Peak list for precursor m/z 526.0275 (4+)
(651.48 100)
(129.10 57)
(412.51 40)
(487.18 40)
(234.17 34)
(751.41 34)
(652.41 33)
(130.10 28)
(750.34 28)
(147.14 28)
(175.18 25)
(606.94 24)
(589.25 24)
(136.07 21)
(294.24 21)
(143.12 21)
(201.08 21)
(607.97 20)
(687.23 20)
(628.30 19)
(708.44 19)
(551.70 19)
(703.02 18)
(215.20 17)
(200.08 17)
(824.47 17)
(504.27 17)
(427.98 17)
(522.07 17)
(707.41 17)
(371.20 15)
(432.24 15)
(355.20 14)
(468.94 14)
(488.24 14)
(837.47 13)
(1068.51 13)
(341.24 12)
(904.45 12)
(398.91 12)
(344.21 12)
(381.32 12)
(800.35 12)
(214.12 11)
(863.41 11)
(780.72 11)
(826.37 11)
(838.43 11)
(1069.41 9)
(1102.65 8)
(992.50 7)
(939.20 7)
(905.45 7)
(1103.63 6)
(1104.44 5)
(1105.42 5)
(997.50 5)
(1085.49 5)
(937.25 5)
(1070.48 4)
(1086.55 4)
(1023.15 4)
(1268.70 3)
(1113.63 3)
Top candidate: KENDLSLAQNQLRDLESK [almost certain, 99%]
Modified residues: none | Molecular formula: C87H149N27O33 | Monoisotopic mass: 2100.0811 Da | Cleavages seen: 8 of 17 | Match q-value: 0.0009 | From protein: Lamin-B3 (lmnb3.L, P10999) | Protein positions: 122-139 | Taxon: Xenopus laevis | Neutral mass: 2100.081 Da
Peak assignments:
  147.14 y1 +K
  234.17 y2 +S
  1102.65 y9
  551.70 y9(2+)
  651.48 y11(2+) +AQ
  751.41 y13(2+) +SL
  487.18 b4
  687.23 b6 +LS
  800.35 b7 +L
  1113.63 b10 +AQN
  129.10 y1-18
  606.94 y10-18(2+)
  355.20 b3-17
  344.21 a3 or b6(2+)
  488.24 b4 13C
  1103.63 y9 13C

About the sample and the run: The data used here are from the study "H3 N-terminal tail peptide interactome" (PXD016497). The sample comes from Xenopus laevis. Conditions of this sample: material: egg extract; extract: biotinylated H3.3 N-terminal tail peptide pull-down, streptavidin beads. Proteolysis was carried out with trypsin. Instrument: Orbitrap Fusion, HCD. Fragment m/z values are accurate only to about 0.5.